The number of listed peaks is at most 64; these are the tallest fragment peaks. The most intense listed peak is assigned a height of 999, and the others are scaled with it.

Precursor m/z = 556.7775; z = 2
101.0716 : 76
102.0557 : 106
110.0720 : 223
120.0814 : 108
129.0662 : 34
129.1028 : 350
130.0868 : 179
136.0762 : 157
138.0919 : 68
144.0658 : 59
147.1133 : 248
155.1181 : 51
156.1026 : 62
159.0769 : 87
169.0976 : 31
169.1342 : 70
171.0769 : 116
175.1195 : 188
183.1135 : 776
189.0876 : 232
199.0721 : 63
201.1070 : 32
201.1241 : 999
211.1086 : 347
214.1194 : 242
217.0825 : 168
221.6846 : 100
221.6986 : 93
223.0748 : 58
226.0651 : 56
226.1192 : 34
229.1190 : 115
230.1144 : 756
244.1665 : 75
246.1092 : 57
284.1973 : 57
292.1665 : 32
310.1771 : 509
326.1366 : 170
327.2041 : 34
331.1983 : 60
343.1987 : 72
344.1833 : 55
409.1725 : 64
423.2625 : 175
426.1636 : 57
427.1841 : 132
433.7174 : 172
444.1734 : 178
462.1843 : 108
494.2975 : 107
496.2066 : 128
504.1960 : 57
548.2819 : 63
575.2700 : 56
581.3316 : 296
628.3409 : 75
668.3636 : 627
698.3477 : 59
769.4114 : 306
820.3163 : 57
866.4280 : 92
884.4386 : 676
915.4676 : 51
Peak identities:
147.1133: y1+
310.1771: y2+
423.2625: y3+
494.2975: y4+
581.3316: y5+
668.3636: y6+
769.4114: y7+
884.4386: y8+
229.1190: b2+
129.1028: y1-H2O+
130.0868: y1-NH3+
292.1665: y2-H2O+
866.4280: y8-H2O+
433.7174: y8-H2O++
211.1086: b2-H2O+
326.1366: b3-H2O+
427.1841: b4-H2O+
102.0557: a1+
201.1241: a2+
159.0769: int(SA)
171.0769: int(TS-H2O)
189.0876: int(TS)
199.0721: int(DT-H2O)
217.0825: int(DT)
246.1092: int(SSA)
136.0762: imm(Y)
Candidates:
- EVDTSSAIYK: 0.99
Modified residues: none
Formula: C48H77N11O19
Monoisotopic mass: 1111.5397 Da
Precursor error: +0.7 ppm
Share of listed intensity explained: 60%
Bonds covered: 8 of 9
Protein match: Dual specificity protein phosphatase 12 (DUSP12, Q9UNI6)
Protein positions: 171-180
Protein's organism: Homo sapiens
Observed mass: 1111.540 Da

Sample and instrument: The biological source of the sample is Homo sapiens. Sample conditions: material: bladder tissue; method: LC-MS/MS, Q Exactive HF. Fragmentation technique: HCD.